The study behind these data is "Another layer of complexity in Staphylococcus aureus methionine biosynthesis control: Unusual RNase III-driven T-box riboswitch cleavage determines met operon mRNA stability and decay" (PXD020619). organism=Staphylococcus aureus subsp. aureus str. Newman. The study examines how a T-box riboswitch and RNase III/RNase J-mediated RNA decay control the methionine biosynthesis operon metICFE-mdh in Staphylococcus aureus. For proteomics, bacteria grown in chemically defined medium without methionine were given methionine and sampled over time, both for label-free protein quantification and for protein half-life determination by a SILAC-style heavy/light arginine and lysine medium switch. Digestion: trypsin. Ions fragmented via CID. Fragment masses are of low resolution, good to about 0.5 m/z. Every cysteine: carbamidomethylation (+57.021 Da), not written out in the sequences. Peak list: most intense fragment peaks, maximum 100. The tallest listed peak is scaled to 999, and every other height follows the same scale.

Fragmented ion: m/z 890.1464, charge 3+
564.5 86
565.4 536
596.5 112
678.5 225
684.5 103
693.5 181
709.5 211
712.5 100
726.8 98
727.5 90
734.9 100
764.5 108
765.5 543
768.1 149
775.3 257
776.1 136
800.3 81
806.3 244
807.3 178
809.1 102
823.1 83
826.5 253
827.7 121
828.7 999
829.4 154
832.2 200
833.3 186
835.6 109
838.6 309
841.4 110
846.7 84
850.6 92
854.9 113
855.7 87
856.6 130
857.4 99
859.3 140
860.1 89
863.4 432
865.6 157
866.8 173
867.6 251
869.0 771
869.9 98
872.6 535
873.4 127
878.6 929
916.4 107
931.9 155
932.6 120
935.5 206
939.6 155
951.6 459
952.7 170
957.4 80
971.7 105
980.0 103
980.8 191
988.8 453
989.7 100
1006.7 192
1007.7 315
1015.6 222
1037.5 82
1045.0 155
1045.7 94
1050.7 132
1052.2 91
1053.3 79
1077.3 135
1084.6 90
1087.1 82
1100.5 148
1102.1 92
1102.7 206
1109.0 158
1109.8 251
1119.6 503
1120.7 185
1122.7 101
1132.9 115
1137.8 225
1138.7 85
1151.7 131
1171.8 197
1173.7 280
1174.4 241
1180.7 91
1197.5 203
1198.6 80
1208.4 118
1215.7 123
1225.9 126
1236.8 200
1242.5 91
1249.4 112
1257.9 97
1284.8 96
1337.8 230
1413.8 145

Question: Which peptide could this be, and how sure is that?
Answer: ANHEQIIEAIK[+8.0142]EM[+15.9949]SVLELNDLVK[+8.0142] 0.99

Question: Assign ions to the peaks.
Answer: {"596.5": "y5", "709.5": "y6", "828.7": "y21³⁺", "832.2": "y14²⁺", "838.6": "y7", "867.6": "y15²⁺", "935.5": "b8", "951.6": "y8", "952.7": "y8 iso1", "980.8": "b17²⁺", "988.8": "y17²⁺", "1006.7": "b9", "1050.7": "y9", "1119.6": "b10", "1137.8": "y10", "1138.7": "y10 iso1", "1151.7": "b20²⁺", "1173.7": "y20²⁺", "1208.4": "b21²⁺", "1242.5": "y21²⁺", "1257.9": "b22²⁺", "1284.8": "y11", "1413.8": "y12"}

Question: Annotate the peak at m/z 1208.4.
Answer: That's b21²⁺ at m/z 1208.4, in other words the first 21 residues (ANHEQIIEAIKEMSVLELNDL), charge 2+.

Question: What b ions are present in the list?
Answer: b8, b9, b10, b17, b20, b21 and b22.